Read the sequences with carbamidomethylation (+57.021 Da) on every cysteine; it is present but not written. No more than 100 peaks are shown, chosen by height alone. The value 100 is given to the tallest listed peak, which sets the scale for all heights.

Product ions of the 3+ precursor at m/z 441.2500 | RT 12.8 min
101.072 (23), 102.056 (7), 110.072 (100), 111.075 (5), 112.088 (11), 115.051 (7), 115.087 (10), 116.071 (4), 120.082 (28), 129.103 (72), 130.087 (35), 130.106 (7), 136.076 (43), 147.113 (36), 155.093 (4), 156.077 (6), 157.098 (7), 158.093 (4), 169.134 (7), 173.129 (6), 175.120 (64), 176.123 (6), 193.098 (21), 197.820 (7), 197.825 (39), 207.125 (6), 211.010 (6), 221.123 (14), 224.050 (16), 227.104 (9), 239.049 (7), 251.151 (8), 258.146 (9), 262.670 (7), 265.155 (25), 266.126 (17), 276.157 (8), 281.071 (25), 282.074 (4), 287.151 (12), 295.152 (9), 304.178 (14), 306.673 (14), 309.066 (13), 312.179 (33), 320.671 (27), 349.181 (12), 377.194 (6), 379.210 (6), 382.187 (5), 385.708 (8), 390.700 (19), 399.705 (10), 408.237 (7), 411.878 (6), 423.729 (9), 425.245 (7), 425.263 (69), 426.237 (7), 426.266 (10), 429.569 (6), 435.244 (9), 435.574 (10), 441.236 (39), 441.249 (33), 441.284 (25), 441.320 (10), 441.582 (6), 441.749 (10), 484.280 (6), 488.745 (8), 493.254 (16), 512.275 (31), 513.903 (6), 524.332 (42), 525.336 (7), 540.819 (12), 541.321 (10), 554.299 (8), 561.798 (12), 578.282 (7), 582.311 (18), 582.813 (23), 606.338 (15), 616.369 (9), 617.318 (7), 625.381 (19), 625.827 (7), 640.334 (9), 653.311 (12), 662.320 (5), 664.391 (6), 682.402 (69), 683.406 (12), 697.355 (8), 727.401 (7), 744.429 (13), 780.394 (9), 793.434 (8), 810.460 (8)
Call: FRHAQGTVLHR
Chance of being right: 0.99
Modifications: none
Chemical formula: C58H92N22O14
Monoisotopic mass: 1320.7163 Da
Bond coverage: 9 of 10
Protein: Coronin-7 (CORO7, P57737)
Residues: 473-483
Observed mass: 1320.728 Da
Order taken from the database: F1-R2
Annotation: 175.12 y1, 312.18 y2, 425.26 y3, 524.33 y4, 262.67 y4^2, 625.38 y5, 682.40 y6, 810.46 y7, 304.18 b2, 221.12 b3^2, 512.28 b4, 640.33 b5, 320.67 b5^2, 697.36 b6, 349.18 b6^2, 399.71 b7^2, 158.09 y1-NH3, 295.15 y2-NH3, 408.24 y3-NH3, 664.39 y6-H2O, 793.43 y7-NH3, 287.15 b2-NH3, 780.39 b7-H2O, 390.70 b7-H2O^2, 484.28 a4, 435.24 parent-H2O^3, 435.57 parent-NH3^3, 441.25 parent^3, 251.15 LH internal, 258.15 GTV internal, 101.07 imm Q, 110.07 imm H, 112.09 imm R-NH3, 120.08 imm F, 111.08 imm H iso1, 176.12 y1 iso1, 426.27 y3 iso1, 441.58 parent^3 iso1, 525.34 y4 iso1, 683.41 y6 iso1

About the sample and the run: Material from Homo sapiens was analysed. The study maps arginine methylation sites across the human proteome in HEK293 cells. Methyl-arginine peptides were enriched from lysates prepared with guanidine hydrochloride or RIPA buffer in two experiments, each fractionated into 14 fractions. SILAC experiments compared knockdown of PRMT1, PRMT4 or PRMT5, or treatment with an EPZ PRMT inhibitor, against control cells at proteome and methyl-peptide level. The sample: strain: HEK293; material: cells; fraction: 11. The peptides come from proteins digested with trypsin. Method used for fragmentation: HCD.